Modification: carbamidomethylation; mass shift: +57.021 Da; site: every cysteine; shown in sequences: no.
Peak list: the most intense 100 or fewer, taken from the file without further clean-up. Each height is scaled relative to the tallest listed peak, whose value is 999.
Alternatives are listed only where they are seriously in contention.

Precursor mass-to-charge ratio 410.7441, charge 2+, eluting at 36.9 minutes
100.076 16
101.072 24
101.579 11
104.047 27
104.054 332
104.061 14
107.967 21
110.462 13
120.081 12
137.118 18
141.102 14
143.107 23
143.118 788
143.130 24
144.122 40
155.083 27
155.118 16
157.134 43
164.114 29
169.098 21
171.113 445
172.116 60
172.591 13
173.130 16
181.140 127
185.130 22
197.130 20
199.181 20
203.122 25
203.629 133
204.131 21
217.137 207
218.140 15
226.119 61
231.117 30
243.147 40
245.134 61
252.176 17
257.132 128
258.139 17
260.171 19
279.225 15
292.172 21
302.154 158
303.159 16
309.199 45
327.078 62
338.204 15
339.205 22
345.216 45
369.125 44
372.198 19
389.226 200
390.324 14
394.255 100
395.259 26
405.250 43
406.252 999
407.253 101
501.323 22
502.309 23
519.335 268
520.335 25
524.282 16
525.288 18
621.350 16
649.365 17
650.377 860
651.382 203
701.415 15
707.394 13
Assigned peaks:
- 181.140: y1 +R[Label:13C(6)]
- 252.176: y2 +A
- 309.199: y3 +G
- 406.252: y4 +P
- 203.629: y4²⁺
- 519.335: y5 +L
- 260.171: y5²⁺
- 650.377: y6 +M
- 171.113: b2 +AV
- 302.154: b3 +M
- 164.114: y1-NH3
- 292.172: y3-NH3
- 389.226: y4-NH3
- 502.309: y5-NH3
- 143.118: a2
- 155.083: PG internal
- 203.122: VM-CO internal
- 217.137: ML-CO internal
- 226.119: PGA internal
- 231.117: VM internal
- 245.134: ML internal
- 339.205: LPGA internal
- 104.054: imm M
- 144.122: a2 isotope
- 172.116: b2 isotope
- 204.131: y4²⁺ isotope
- 218.140: ML-CO internal isotope
- 303.159: b3 isotope
- 407.253: y4 isotope
- 520.335: y5 isotope
- 651.382: y6 isotope
Interpretation: AVMLPGAR[Label:13C(6)]
Match probability: 0.99
Modifications: a heavy SILAC label on R8
Chemical formula: C29[13C]6H63N11O9S
Calculated monoisotopic mass: 819.4732 Da
Mass error: +0.5 ppm
Explained intensity: 83%
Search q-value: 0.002
Taxon: Homo sapiens
Precursor neutral mass: 819.474 Da
Residues whose order the peaks leave open: A1-V2

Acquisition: The sample originates from Homo sapiens. Conditions of this sample: strain: SNU-5; material: cells; health: stomach cancer; fraction: fraction 7. Protease for the digest: trypsin. These are HCD spectra acquired on Q Exactive.